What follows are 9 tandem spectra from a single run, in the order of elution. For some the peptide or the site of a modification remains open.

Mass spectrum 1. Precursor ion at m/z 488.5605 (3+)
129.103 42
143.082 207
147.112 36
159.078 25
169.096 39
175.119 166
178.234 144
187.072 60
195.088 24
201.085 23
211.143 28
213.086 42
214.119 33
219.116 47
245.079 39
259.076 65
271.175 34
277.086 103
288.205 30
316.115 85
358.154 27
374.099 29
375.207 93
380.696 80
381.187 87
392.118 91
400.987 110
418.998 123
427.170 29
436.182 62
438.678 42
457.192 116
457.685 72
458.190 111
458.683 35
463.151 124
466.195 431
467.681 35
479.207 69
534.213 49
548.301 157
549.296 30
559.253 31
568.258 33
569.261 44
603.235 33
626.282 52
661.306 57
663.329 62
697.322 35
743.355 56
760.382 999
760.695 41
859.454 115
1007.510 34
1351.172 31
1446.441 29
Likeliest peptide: AAADEM(ox)VPDMNKR (99%)
Peak labels: {"143.082": "b2", "159.078": "internal AD-CO", "175.119": "y1", "187.072": "internal AD", "214.119": "b3", "245.079": "internal DE", "259.076": "internal EM(ox)-H2O", "277.086": "internal EM(ox)", "316.115": "internal ADE", "380.696": "y6^2+", "392.118": "internal DEM(ox)", "458.190": "b5", "463.151": "internal ADEM(ox)", "548.301": "y4", "559.253": "y9-H2O^2+", "568.258": "y9^2+", "661.306": "y11^2+", "663.329": "y5", "743.355": "y6-NH3", "760.382": "y6", "859.454": "y7"}

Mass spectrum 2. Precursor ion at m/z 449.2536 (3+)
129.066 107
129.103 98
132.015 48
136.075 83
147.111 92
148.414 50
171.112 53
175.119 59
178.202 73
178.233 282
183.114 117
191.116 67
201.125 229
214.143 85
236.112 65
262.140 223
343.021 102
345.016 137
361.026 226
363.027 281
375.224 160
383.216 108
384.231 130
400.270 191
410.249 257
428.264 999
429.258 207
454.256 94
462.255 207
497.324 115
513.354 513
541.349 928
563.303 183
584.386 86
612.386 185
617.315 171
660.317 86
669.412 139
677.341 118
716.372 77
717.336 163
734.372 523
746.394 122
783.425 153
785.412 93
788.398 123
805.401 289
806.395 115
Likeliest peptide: RLGTIAGNTSLDK (99%)
Peak labels: {"129.066": "internal AG", "129.103": "y1-H2O", "147.111": "y1", "171.112": "internal LG", "183.114": "internal SL-H2O", "201.125": "internal SL", "262.140": "y2", "375.224": "y3", "383.216": "b8-H2O^2+", "400.270": "a4", "410.249": "b4-H2O", "428.264": "b4", "462.255": "y4", "513.354": "a5", "541.349": "b5", "563.303": "y5", "584.386": "a6", "612.386": "b6", "660.317": "y6-NH3", "669.412": "b7", "677.341": "y6", "717.336": "y7-NH3", "734.372": "y7", "805.401": "y8"}

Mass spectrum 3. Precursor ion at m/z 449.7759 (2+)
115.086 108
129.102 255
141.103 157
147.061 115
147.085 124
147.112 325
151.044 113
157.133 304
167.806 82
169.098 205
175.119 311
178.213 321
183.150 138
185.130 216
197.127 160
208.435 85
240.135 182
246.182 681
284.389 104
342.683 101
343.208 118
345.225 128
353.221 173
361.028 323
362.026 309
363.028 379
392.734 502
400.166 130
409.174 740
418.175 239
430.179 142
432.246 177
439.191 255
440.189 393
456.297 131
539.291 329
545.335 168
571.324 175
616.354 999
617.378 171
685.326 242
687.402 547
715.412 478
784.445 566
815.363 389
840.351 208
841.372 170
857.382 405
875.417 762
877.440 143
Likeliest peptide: IPAAIADVK isolated at M+1 (99%)
Peak labels: {"129.102": "y1-H2O", "147.112": "y1", "183.150": "a2", "240.135": "internal PAA", "246.182": "y2", "353.221": "b4", "392.734": "y8^2+", "432.246": "y4", "545.335": "y5", "616.354": "y6", "687.402": "y7", "784.445": "y8"}

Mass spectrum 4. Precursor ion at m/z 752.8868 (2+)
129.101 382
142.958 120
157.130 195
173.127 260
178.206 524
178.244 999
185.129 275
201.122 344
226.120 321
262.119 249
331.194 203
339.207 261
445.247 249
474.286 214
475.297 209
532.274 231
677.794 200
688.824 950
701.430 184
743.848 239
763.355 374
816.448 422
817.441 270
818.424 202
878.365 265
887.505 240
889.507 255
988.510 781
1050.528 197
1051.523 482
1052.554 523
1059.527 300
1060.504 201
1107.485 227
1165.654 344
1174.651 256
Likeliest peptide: IAFNAGDN(deam)GAVVVEK (90%)
Peak labels: {"129.101": "y1-H2O", "157.130": "a2", "185.129": "b2", "474.286": "y4", "701.430": "y7", "816.448": "y8", "988.510": "y10", "1059.527": "y11"}

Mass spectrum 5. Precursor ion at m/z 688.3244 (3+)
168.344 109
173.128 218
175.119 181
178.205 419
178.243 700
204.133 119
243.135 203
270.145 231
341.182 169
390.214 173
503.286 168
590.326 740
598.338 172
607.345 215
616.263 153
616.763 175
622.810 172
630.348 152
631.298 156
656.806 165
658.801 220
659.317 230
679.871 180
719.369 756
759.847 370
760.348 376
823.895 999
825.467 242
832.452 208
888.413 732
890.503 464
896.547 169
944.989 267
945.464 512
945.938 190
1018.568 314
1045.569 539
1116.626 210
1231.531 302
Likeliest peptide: SSLEKEEYENIESISQR + a sodium ion in place of a proton (+21.982 Da) (site open) (90%)
Peak labels: {"175.119": "y1", "243.135": "internal LE", "270.145": "b3-H2O", "390.214": "y3", "503.286": "y4", "590.326": "y5", "616.263": "b10^2+", "616.763": "b10^2+ iso1", "659.317": "y16^3+", "719.369": "y6", "759.847": "y12^2+", "760.348": "y12^2+ iso1", "823.895": "y13^2+", "832.452": "y7", "888.413": "y14^2+", "1231.531": "b10"}

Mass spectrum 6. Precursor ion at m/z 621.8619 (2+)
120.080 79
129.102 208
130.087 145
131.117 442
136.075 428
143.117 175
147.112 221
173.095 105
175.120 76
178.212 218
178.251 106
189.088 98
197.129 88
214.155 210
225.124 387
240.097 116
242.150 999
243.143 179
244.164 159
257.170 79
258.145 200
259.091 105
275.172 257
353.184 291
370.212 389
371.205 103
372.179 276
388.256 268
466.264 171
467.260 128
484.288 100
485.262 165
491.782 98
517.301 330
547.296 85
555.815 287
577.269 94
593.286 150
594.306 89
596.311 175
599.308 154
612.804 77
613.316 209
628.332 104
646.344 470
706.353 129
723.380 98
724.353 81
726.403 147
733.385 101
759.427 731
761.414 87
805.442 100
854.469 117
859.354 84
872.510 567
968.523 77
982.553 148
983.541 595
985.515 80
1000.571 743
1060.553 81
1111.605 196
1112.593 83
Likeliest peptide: IQQLLEEIQK isolated at M+1 (99%)
Peak labels: {"129.102": "y1-H2O", "130.087": "y1-NH3", "147.112": "y1", "214.155": "a2", "225.124": "b2-NH3", "242.150": "b2", "258.145": "y2-NH3", "259.091": "internal EE", "275.172": "y2", "353.184": "b3-NH3", "370.212": "b3", "372.179": "internal LEE", "388.256": "y3", "466.264": "b4-NH3", "485.262": "internal LLEE", "491.782": "y8-H2O^2+", "517.301": "y4", "555.815": "y9-H2O^2+", "628.332": "y5-H2O", "646.344": "y5", "759.427": "y6", "854.469": "b7", "872.510": "y7", "982.553": "y8-H2O", "983.541": "y8-NH3", "1000.571": "y8", "1111.605": "y9-NH3"}

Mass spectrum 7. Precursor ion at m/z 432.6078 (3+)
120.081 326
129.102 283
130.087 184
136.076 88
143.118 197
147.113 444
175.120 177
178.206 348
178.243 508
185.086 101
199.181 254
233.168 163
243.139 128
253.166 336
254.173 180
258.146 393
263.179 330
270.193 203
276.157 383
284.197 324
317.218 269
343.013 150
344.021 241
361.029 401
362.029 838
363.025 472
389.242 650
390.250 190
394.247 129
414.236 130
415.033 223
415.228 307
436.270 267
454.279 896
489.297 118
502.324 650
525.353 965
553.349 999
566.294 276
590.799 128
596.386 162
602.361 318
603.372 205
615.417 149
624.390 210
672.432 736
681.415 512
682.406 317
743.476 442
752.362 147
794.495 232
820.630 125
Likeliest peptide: LRPSVAGLLLEK (99%)
Peak labels: {"129.102": "y1-H2O", "130.087": "y1-NH3", "147.113": "y1", "175.120": "b3-H2O^2+", "253.166": "b2-NH3", "258.146": "y2-H2O", "270.193": "b2", "276.157": "y2", "284.197": "internal GLL", "389.242": "y3", "436.270": "b4-H2O", "454.279": "b4", "502.324": "y4", "525.353": "a5", "553.349": "b5", "615.417": "y5", "624.390": "b6", "672.432": "y6", "681.415": "b7", "743.476": "y7", "794.495": "b8"}

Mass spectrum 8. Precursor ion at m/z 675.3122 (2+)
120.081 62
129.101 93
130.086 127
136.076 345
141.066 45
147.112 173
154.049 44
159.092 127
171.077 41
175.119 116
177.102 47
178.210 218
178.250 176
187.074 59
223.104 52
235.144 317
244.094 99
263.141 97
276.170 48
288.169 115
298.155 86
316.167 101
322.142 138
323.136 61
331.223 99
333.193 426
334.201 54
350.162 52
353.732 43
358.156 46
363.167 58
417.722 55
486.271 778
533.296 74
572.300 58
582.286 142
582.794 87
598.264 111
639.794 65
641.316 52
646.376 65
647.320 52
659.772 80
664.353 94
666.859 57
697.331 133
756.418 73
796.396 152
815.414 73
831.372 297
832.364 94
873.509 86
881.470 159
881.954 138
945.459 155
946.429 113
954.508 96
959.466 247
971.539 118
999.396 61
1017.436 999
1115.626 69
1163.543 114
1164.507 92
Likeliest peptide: ADGFYVVGADWK plus a sodium ion in place of a proton (+21.982 Da), site not determined (90%)
Peak labels: {"120.081": "imm(F)", "129.101": "y1-H2O", "130.086": "y1-NH3", "136.076": "imm(Y)", "147.112": "y1", "159.092": "imm(W)", "187.074": "b2", "235.144": "internal YV-CO", "244.094": "b3", "263.141": "internal YV", "316.167": "y2-NH3", "333.193": "y2", "582.286": "y10^2+", "598.264": "y5", "639.794": "y11^2+", "697.331": "y6", "796.396": "y7", "959.466": "y8", "1017.436": "b10", "1163.543": "y10"}

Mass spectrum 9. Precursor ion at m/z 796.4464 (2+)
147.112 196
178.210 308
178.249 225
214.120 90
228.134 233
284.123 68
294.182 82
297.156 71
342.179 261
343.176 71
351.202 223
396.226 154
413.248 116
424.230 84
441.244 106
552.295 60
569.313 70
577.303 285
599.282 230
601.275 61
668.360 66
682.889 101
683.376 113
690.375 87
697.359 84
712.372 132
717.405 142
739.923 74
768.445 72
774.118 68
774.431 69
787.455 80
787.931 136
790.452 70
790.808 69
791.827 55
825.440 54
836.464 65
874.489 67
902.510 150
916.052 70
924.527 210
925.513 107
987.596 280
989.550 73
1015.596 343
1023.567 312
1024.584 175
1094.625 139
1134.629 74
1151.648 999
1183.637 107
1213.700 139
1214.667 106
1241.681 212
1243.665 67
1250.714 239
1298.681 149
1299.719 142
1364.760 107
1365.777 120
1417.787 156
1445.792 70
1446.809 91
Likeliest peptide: no confident match

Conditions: Taxon: Pyropia haitanensis. Conditions of this sample: material: thalli; treatment: hydrated (control). Proteins were subjected to digestion with trypsin. Spectra were acquired by HCD fragmentation; the instrument was Orbitrap Fusion Lumos.